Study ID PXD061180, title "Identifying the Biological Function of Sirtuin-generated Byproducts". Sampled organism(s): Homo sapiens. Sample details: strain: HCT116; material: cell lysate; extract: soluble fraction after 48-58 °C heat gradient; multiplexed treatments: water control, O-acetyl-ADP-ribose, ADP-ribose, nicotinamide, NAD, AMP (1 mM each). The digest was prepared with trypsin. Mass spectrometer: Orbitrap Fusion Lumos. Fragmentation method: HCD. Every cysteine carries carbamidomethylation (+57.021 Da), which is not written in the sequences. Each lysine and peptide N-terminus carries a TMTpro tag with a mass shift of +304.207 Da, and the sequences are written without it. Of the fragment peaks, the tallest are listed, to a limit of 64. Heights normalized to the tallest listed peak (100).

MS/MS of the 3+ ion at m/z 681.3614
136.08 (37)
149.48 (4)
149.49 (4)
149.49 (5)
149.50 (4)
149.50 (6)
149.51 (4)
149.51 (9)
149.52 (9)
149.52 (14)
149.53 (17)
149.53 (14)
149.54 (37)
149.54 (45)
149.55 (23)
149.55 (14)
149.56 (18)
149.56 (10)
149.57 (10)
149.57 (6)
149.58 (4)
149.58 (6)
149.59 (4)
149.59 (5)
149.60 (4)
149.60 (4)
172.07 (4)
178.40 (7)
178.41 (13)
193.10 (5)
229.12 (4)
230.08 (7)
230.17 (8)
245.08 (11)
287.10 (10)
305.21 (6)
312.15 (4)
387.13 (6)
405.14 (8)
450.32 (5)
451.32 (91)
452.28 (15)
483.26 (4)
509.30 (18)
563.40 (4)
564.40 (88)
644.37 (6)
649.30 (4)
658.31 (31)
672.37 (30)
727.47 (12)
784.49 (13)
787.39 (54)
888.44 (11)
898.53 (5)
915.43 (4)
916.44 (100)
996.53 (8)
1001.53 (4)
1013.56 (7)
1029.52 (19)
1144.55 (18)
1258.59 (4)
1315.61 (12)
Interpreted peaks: y1+ = 451.32, y2+ = 564.40, y3+ = 727.47, y4+ = 784.49, y5+ = 898.53, y6+ = 1013.56, b1+ = 452.28, b2+ = 509.30, b3+ = 672.37, b4+ = 787.39, b5+ = 916.44, b6+ = 1029.52, b7+ = 1144.55, b8+ = 1258.59, b9+ = 1315.61, y6-NH3+ = 996.53, a3+ = 644.37, a5+ = 888.44, a6+ = 1001.53, internal NG = 172.07, internal ID = 229.12, internal DN = 230.08, internal DE = 245.08, internal DNG = 287.10, imm Y = 136.08, tag ion = 305.21
Best hit: FGYDEIDNGYLK (prob. 0.99)
Chemical formula: C82[13C]14H142N16[15N]4O28
Explained intensity: 61%
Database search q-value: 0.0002
From protein: Peroxisomal acyl-coenzyme A oxidase 1 (ACOX1, Q15067)
Protein's organism: Homo sapiens
Order not fixed by the main ion series: none